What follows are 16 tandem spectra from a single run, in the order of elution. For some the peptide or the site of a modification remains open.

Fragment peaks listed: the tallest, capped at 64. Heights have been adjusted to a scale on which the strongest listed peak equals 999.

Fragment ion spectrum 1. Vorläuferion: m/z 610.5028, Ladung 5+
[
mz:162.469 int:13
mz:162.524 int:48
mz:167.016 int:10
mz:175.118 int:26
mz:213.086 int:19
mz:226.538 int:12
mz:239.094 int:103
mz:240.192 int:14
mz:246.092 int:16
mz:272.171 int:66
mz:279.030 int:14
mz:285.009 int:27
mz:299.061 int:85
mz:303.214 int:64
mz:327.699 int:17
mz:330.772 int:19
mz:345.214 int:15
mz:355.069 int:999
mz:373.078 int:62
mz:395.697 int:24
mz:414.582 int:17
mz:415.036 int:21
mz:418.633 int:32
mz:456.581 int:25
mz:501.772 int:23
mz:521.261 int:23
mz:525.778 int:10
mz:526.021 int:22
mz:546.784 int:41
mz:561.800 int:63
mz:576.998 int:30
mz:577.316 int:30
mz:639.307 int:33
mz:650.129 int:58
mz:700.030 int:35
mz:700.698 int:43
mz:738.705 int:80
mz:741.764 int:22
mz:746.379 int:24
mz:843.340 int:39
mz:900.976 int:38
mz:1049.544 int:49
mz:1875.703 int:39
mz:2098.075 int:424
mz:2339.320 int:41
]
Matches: unassigned

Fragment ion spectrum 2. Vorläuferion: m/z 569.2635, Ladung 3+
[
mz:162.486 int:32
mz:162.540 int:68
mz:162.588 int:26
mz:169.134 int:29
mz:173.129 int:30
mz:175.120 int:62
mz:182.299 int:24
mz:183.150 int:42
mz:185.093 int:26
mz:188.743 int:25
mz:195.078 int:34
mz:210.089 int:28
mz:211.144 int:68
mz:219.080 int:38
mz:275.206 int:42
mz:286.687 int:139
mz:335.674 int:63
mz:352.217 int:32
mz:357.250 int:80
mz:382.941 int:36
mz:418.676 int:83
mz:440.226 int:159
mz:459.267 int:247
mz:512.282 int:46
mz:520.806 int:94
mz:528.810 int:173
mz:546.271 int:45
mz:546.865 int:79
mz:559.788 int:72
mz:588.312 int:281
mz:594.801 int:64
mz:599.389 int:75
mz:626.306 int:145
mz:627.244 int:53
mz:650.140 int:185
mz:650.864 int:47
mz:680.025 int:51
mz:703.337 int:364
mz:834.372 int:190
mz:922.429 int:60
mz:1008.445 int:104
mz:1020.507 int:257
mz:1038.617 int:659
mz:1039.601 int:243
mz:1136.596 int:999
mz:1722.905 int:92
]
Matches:
1. RKS[Phospho]FVSSMDEGVQR	80%
2. RKSFVS[Phospho]SMDEGVQR	5%
Positional isomers that this scan does not fully resolve.
Interpreted peaks for the leading candidate: 175.120 [y1] | 459.267 [y4] | 588.312 [y5] | 703.337 [y6] | 834.372 [y7] | 1008.445 [y9] | 1020.507 [b9-H3PO4]

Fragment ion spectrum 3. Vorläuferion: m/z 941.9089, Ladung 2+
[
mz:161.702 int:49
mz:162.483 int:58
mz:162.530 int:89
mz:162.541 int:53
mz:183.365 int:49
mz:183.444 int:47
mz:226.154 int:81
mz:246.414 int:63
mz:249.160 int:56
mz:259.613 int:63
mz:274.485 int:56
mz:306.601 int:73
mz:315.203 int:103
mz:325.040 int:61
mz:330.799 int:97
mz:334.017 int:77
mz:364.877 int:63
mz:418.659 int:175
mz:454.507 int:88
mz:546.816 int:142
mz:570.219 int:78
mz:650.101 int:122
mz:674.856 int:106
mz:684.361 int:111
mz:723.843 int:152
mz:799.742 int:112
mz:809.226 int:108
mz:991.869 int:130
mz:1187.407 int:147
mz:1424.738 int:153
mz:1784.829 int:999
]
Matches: none found

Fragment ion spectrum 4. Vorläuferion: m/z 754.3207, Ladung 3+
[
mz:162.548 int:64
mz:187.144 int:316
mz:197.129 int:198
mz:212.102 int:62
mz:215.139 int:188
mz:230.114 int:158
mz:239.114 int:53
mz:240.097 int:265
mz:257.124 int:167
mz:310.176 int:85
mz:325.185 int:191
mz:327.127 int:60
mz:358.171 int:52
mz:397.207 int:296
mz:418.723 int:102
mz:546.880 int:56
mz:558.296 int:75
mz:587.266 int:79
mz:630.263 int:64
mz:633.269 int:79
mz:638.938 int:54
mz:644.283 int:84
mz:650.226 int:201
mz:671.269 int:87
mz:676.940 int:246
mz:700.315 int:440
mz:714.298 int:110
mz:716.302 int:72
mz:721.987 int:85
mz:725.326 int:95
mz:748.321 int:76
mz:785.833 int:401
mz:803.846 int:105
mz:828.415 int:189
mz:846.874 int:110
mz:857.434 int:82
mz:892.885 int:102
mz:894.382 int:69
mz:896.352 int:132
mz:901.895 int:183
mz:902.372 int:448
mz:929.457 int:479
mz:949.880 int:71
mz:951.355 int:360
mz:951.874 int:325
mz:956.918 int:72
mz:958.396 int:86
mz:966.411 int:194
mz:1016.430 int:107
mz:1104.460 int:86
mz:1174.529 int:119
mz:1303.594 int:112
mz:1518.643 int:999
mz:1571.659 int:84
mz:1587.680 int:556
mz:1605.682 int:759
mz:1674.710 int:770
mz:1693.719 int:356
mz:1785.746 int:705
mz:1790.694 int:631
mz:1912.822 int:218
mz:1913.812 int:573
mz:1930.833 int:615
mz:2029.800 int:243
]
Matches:
1. LTQQSSS[Phospho]FEEDTKSTDSYK	50%
2. LTQQSS[Phospho]SFEEDTKSTDSYK	25%
3. LTQQS[Phospho]SSFEEDTKSTDSYK	25%
Positional isomers that this scan does not fully resolve.
Interpreted peaks for the leading candidate: 310.176 [y2] | 397.207 [y3] | 700.315 [y6] | 828.415 [y7] | 929.457 [y8] | 587.266 [y10++] | 725.326 [y12++] | 1790.694 [y15] | 215.139 [b2] | 1605.682 [y14-H3PO4] | 2029.800 [y17-NH3] | 197.129 [b2-H2O] | 325.185 [b3-H2O] | 187.144 [a2] | 748.321 [precursor-H2O+++] | 212.102 [internal TQ-H2O] | 230.114 [internal TQ] | 257.124 [internal QQ] | 358.171 [internal TQQ]

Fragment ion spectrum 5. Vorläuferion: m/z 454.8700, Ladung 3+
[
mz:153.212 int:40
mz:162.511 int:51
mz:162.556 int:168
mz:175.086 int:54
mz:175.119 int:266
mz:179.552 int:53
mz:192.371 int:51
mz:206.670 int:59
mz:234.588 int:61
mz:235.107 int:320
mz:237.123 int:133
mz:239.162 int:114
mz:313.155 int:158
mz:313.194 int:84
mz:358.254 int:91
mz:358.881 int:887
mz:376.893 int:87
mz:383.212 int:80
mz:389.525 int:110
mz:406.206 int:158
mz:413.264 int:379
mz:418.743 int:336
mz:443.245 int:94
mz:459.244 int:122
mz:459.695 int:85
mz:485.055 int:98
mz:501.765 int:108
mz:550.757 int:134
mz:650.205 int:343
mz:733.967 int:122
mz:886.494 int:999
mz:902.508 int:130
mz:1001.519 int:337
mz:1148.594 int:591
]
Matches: no peptide assigned

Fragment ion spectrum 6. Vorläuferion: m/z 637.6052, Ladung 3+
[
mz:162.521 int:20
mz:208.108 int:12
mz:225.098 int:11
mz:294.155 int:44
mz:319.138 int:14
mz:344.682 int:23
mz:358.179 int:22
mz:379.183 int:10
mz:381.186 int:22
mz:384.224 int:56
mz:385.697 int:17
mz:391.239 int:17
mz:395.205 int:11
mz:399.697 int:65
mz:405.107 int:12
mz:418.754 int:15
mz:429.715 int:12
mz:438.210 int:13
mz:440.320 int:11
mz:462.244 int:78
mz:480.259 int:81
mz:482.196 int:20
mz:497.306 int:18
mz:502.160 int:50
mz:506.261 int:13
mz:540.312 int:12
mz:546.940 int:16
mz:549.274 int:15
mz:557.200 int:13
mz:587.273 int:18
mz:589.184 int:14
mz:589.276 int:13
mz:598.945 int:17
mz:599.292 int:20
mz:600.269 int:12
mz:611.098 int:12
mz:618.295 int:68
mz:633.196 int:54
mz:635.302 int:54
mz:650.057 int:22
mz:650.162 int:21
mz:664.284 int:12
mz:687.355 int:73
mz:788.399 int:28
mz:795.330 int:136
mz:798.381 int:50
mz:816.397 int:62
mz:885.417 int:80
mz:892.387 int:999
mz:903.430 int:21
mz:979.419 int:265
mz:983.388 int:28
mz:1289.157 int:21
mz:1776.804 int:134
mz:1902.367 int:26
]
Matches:
1. VGHSVSS[Phospho]PTSPC[Carbamidomethyl]EDMIK	75%
2. VGHSVS[Phospho]SPTSPC[Carbamidomethyl]EDMIK	20%
Positional isomers that this scan does not fully resolve.
Interpreted peaks for the leading candidate: 391.239 [y3] | 506.261 [y4] | 635.302 [y5] | 795.330 [y6] | 892.387 [y7] | 979.419 [y8] | 294.155 [b3] | 381.186 [b4] | 480.259 [b5] | 462.244 [b5-H2O] | 549.274 [b6-H2O] | 225.098 [internal HS] | 405.107 [internal C[Carbamidomethyl]ED] | 502.160 [internal PC[Carbamidomethyl]ED] | 633.196 [internal PC[Carbamidomethyl]EDM]

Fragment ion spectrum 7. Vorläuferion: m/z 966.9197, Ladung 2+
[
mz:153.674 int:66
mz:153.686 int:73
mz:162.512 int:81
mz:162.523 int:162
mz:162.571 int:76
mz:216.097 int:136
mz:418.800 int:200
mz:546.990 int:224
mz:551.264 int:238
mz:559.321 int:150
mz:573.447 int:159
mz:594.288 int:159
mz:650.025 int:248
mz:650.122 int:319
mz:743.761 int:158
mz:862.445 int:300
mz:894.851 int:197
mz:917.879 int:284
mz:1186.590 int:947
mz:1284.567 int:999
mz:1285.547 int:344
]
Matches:
1. SQSTSSAPTGS[Phospho]PTLAMSSR	55%
Interpreted peaks: 551.264 [y5] | 862.445 [y8] | 1284.567 [y12] | 216.097 [b2] | 1186.590 [y12-H3PO4]

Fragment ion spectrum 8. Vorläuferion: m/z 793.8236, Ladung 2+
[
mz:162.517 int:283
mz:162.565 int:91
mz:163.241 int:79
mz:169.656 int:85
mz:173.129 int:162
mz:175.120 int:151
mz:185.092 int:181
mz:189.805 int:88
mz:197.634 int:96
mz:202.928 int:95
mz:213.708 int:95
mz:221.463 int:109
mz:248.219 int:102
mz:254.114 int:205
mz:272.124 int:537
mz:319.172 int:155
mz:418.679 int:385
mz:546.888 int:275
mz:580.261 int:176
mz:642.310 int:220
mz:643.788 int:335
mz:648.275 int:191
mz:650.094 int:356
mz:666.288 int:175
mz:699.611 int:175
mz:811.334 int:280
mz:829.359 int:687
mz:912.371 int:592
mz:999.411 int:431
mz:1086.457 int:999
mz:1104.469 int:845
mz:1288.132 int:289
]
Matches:
1. TTSLSS[Phospho]TYSMEGSR	50%
2. TTSLSST[Phospho]YSMEGSR	20%
3. TTSLS[Phospho]STYSMEGSR	10%
4. TTS[Phospho]LSSTYSMEGSR	5%
Positional isomers that this scan does not fully resolve.
Interpreted peaks for the leading candidate: 175.120 [y1] | 319.172 [y3] | 666.288 [y6] | 829.359 [y7] | 648.275 [y6-H2O] | 811.334 [y7-H2O] | 912.371 [y8-H2O] | 999.411 [y9-H3PO4] | 1086.457 [y10-H3PO4] | 643.788 [y12-H3PO4++] | 185.092 [b2-H2O] | 272.124 [b3-H2O]

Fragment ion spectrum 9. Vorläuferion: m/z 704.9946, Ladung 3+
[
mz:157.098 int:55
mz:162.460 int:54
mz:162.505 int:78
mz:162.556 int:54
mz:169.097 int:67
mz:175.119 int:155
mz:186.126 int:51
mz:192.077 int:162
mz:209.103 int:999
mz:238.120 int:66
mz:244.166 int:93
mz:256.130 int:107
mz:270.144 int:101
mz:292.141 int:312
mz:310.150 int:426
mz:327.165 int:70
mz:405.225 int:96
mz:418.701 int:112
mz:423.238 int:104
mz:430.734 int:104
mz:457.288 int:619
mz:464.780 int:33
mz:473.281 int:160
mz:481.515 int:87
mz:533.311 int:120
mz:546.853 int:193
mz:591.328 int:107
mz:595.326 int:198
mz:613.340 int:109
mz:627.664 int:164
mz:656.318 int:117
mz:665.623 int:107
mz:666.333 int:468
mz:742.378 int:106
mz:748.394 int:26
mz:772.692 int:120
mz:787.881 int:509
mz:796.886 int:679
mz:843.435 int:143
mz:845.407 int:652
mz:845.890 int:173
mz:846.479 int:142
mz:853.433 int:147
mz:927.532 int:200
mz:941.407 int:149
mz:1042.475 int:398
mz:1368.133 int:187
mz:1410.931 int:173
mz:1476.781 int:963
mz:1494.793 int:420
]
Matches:
1. AHTLPATVS[Phospho]LTTESS[Phospho]PGKR	55%
2. AHTLPAT[Phospho]VSLTTESS[Phospho]PGKR	15%
3. AHTLPATVS[Phospho]LTTES[Phospho]SPGKR	10%
4. AHTLPATVSLT[Phospho]TESS[Phospho]PGKR	10%
Positional isomers that this scan does not fully resolve.
Interpreted peaks for the leading candidate: 175.119 [y1] | 457.288 [y4] | 941.407 [y8] | 209.103 [b2] | 310.150 [b3] | 423.238 [b4] | 591.328 [b6] | 613.340 [y6-H3PO4] | 742.378 [y7-H3PO4] | 843.435 [y8-H3PO4] | 796.886 [y15-H3PO4++] | 853.433 [y16-H3PO4++] | 292.141 [b3-H2O] | 405.225 [b4-H2O] | 430.734 [b9-H3PO4++] | 169.097 [internal PA] | 270.144 [internal PAT]

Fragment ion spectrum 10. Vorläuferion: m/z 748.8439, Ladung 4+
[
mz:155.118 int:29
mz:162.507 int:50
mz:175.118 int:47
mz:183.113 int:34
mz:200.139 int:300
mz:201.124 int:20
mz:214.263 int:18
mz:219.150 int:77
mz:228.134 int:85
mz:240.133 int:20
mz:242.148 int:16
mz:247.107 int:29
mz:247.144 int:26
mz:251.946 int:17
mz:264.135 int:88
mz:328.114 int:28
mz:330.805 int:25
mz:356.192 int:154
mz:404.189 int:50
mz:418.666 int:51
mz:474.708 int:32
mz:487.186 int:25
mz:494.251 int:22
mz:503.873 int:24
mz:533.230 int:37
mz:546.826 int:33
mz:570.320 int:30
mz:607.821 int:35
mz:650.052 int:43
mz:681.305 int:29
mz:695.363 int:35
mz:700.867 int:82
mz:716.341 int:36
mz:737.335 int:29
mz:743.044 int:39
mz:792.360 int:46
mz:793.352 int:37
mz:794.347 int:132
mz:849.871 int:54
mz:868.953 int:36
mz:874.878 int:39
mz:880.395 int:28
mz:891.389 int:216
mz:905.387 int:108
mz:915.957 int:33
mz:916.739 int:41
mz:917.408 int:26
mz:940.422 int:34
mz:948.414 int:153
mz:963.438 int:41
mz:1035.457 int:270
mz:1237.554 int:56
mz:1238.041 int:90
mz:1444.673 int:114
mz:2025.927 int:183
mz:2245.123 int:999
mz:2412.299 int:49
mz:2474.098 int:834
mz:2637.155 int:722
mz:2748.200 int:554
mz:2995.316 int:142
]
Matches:
1. NLQYPDDSDDEKKPAQISGPGGFEGGDR	90%
Precursor error: -0.6 ppm | Order not shown by the fragments: N1-L2, P5-D7, S8-K13, P14-I17, G21-F23, G25-D27
Interpreted peaks: 175.118 [y1] | 404.189 [y4] | 533.230 [y5] | 794.347 [y8] | 891.389 [y9] | 948.414 [y10] | 474.708 [y10++] | 1035.457 [y11] | 1444.673 [y15] | 716.341 [y21+++] | 2474.098 [y24] | 1237.554 [y24++] | 2637.155 [y25] | 228.134 [b2] | 356.192 [b3] | 2748.200 [y26-NH3] | 849.871 [b15-H2O++] | 200.139 [a2] | 183.113 [internal IS-H2O] | 201.124 [internal IS] | 242.148 [internal LQ] | 328.114 [internal PDD]

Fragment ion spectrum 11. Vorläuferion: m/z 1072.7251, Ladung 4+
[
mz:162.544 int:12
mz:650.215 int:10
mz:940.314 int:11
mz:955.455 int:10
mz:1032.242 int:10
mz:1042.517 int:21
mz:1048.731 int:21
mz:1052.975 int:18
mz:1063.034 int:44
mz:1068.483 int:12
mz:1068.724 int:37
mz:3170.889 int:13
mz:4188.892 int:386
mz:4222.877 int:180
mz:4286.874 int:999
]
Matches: none found

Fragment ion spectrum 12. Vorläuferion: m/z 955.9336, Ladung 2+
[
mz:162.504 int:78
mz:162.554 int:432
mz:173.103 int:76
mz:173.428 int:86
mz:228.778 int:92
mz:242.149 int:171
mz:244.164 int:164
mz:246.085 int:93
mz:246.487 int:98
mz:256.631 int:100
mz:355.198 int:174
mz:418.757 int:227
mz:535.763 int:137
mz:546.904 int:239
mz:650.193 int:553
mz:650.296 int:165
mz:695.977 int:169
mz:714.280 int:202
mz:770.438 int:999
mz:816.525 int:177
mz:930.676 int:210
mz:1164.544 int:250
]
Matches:
1. IQQS[Phospho]SC[Carbamidomethyl]EDLPSTIQPK	30%
2. IQQSS[Phospho]C[Carbamidomethyl]EDLPSTIQPK	25%
Positional isomers that this scan does not fully resolve.
Interpreted peaks for the leading candidate: 244.164 [y2] | 770.438 [y7] | 242.149 [b2] | 355.198 [y3-NH3]

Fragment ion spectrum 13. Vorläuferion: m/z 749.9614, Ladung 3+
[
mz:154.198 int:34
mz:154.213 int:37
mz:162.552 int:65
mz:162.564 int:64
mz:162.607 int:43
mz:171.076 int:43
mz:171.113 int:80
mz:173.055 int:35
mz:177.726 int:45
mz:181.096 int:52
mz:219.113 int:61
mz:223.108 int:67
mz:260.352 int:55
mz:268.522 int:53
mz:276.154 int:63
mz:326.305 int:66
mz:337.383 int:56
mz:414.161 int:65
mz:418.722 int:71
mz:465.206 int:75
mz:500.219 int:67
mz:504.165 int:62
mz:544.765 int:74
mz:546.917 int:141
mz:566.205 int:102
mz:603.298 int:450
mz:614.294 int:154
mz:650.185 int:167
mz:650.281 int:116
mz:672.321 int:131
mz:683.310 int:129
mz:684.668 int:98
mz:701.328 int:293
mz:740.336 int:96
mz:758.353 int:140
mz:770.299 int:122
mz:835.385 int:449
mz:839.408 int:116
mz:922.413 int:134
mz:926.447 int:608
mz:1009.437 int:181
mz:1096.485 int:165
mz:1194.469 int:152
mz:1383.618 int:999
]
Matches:
1. FAS[Phospho]PTQSGPTSSSYS[Phospho]PTEEK	85%
2. FASPT[Phospho]QSGPTSSSYS[Phospho]PTEEK	10%
Positional isomers that this scan does not fully resolve.
Precursor error: -1.5 ppm | Order not shown by the fragments: F1-A2, S3-T10, S11-Y14, P16-E18, E19-K20
Interpreted peaks for the leading candidate: 276.154 [y2] | 603.298 [y5] | 770.299 [y6] | 1194.469 [y10] | 219.113 [b2] | 672.321 [y6-H3PO4] | 835.385 [y7-H3PO4] | 922.413 [y8-H3PO4] | 1009.437 [y9-H3PO4] | 1096.485 [y10-H3PO4] | 566.205 [b5-H2O] | 614.294 [b6-H3PO4] | 701.328 [b7-H3PO4] | 758.353 [b8-H3PO4]

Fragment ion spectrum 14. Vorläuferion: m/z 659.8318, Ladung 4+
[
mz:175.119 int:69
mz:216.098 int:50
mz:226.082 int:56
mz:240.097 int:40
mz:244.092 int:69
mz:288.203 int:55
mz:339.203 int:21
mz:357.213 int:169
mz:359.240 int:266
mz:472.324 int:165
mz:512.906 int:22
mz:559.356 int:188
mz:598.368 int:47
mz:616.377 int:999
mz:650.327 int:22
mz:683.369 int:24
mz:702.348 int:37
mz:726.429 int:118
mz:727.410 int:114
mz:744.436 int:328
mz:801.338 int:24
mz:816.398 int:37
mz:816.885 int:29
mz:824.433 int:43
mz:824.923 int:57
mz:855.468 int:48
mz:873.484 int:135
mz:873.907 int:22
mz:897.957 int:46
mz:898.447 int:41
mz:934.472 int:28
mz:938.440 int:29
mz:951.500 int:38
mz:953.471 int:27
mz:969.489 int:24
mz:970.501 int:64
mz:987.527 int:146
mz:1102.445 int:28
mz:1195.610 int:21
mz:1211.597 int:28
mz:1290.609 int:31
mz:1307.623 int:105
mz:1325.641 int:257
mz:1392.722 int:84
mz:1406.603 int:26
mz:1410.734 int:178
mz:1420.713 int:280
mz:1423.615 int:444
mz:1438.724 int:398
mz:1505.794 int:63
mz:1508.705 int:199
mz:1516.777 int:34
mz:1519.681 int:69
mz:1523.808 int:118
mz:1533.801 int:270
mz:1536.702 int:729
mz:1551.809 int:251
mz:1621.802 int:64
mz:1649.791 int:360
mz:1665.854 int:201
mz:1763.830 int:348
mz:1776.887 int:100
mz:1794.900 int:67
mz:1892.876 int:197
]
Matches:
1. KLDPTQS[Phospho]SSRENLLNEQGSIALR	45%
2. KLDPTQSS[Phospho]SRENLLNEQGSIALR	25%
3. KLDPTQSSS[Phospho]RENLLNEQGSIALR	25%
Positional isomers that this scan does not fully resolve.
Interpreted peaks for the leading candidate: 175.119 [y1] | 288.203 [y2] | 359.240 [y3] | 472.324 [y4] | 559.356 [y5] | 616.377 [y6] | 744.436 [y7] | 873.484 [y8] | 987.527 [y9] | 357.213 [b3] | 683.369 [b6] | 1423.615 [b12] | 1536.702 [b13] | 512.906 [b13+++] | 1649.791 [b14] | 1763.830 [b15] | 1892.876 [b16] | 598.368 [y6-H2O] | 726.429 [y7-H2O] | 727.410 [y7-NH3] | 855.468 [y8-H2O] | 970.501 [y9-NH3] | 339.203 [b3-H2O] | 1211.597 [b11-H3PO4] | 1325.641 [b12-H3PO4] | 1406.603 [b12-NH3] | 1438.724 [b13-H3PO4] | 1519.681 [b13-NH3] | 1551.809 [b14-H3PO4] | 816.398 [b14-H2O++] | 816.885 [b14-NH3++] | 1665.854 [b15-H3PO4] | 873.907 [b15-NH3++] | 1794.900 [b16-H3PO4] | 897.957 [b16-H3PO4++] | 1508.705 [a13] | 1621.802 [a14] | 216.098 [internal EN-CO] | 226.082 [internal EN-H2O] | 244.092 [internal EN]

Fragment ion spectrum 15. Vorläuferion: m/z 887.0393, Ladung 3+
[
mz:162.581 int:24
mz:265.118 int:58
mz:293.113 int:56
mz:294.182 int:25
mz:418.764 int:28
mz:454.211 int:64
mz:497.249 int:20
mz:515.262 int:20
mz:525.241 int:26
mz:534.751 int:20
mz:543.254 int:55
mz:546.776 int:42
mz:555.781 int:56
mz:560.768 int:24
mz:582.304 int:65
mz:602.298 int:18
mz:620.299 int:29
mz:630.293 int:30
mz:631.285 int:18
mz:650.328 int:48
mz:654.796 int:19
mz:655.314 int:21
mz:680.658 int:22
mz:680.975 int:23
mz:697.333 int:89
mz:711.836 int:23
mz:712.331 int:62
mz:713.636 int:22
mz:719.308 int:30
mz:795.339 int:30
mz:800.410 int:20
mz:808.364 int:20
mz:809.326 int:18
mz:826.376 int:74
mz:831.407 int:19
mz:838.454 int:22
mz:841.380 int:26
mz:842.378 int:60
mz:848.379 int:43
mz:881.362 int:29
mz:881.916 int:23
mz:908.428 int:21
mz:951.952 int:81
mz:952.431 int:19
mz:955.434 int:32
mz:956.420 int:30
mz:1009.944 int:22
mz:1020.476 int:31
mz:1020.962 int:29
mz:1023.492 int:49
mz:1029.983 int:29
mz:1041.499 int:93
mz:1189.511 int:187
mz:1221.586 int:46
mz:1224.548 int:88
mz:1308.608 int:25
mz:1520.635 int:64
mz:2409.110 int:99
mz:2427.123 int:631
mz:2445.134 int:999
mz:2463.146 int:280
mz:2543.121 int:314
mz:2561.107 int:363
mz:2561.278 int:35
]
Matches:
1. EYLHSAGTIS[Phospho]PTSS[Phospho]LEEDKC[Carbamidomethyl]FK	60%
2. EYLHSAGTIS[Phospho]PTS[Phospho]SLEEDKC[Carbamidomethyl]FK	35%
Positional isomers that this scan does not fully resolve.
Interpreted peaks for the leading candidate: 294.182 [y2] | 454.211 [y3] | 582.304 [y4] | 697.333 [y5] | 826.376 [y6] | 534.751 [y8++] | 1520.635 [y12] | 293.113 [b2] | 543.254 [b4] | 630.293 [b5] | 808.364 [y6-H2O] | 1224.548 [y10-H3PO4] | 711.836 [y12-H3PO4++] | 795.339 [y13-H3PO4++] | 1009.944 [y18-H3PO4++] | 525.241 [b4-H2O] | 841.380 [b8-H2O] | 1041.499 [b10-H3PO4] | 620.299 [b12-H3PO4++] | 265.118 [a2] | 515.262 [a4] | 602.298 [a5] | 881.362 [precursor-NH3+++]

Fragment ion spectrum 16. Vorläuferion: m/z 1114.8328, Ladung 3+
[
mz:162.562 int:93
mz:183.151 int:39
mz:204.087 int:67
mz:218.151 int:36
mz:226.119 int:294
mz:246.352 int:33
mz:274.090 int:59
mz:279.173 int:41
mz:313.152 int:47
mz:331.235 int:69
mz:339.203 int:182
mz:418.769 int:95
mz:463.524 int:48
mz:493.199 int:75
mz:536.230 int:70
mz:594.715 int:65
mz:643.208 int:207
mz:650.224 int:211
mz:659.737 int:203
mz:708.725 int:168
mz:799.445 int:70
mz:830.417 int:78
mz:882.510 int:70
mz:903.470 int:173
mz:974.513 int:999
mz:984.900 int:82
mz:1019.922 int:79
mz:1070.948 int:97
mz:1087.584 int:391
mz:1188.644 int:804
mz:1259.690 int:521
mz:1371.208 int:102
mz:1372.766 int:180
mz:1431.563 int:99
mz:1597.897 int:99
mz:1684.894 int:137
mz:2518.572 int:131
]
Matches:
1. HSHMSSS[Phospho]GS[Phospho]INMLESPQLATLADDVTAALAK	15%
2. HSHMSS[Phospho]SGS[Phospho]INMLESPQLATLADDVTAALAK	15%
3. HSHMSS[Phospho]S[Phospho]GSINMLESPQLATLADDVTAALAK	15%
4. HSHMS[Phospho]SSGS[Phospho]INMLESPQLATLADDVTAALAK	10%
Positional isomers that this scan does not fully resolve.
Interpreted peaks for the leading candidate: 218.151 [y2] | 331.235 [y3] | 903.470 [y9] | 974.513 [y10] | 1087.584 [y11] | 1188.644 [y12] | 1259.690 [y13] | 1372.766 [y14] | 1597.897 [y16] | 799.445 [y16++] | 1684.894 [y17] | 493.199 [b4] | 643.208 [b11++] | 708.725 [b12++] | 279.173 [y6-NH3++] | 659.737 [b12-H3PO4++] | 1431.563 [b13-H3PO4] | 226.119 [internal PQ] | 313.152 [internal SPQ] | 339.203 [internal PQL]

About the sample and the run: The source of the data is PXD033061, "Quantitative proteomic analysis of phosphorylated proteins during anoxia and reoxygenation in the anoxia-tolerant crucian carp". The sample was taken from Carassius carassius. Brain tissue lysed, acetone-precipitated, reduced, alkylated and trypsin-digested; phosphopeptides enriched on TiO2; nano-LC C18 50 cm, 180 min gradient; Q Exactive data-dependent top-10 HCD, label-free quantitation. Experimental condition: material: brain; extract: phosphopeptides (TiO2 enrichment). The sample was digested using trypsin. Measurements were performed with Q Exactive as the instrument.